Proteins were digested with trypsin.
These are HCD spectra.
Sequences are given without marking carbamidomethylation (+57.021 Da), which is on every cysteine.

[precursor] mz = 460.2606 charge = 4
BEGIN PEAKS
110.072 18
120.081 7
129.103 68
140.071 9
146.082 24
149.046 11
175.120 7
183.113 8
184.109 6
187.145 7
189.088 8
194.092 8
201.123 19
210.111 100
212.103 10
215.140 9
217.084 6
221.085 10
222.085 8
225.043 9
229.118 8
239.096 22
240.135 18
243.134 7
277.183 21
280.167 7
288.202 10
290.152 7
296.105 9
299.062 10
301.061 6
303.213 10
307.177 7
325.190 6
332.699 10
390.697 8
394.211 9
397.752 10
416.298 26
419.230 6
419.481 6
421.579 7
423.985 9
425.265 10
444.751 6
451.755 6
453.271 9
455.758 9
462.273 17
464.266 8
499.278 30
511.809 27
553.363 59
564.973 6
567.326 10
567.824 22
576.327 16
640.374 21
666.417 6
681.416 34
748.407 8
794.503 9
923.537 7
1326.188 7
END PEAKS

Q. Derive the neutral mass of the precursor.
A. M = (m/z − 1.00728) × 4 = 1837.013 Da.

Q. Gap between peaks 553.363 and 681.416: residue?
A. It works out to 128.053, which fits glutamine (Q) (residue mass 128.059).

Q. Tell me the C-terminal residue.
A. Lysine, written K.

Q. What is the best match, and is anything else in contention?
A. QTISEKEVELQHIRK
Conf.: 99%

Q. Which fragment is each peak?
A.
ion	m/z
y2	303.213
y3	416.298
y4	553.363
y4++	277.183
y5	681.416
y6	794.503
y6++	397.752
y7	923.537
y7++	462.273
y8++	511.809
y9++	576.327
y10++	640.374
y12++	748.407
y12+++	499.278
y1-H2O	129.103
y5-NH3++	332.699
y7-H2O++	453.271
y9-H2O++	567.326
y9-NH3++	567.824
b2-H2O	212.103
b3-H2O	325.190
p-H2O++++	455.758
internal-IS-H2O	183.113
internal-TI-CO	187.145
internal-IS	201.123
internal-TI	215.140
internal-EV	229.118
internal-EL	243.134
imm. H	110.072

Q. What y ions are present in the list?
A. y2, y3, y4, y5, y6, y7, y8, y9, y10 and y12.

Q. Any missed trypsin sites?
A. 2 skipped, after K6 and R14.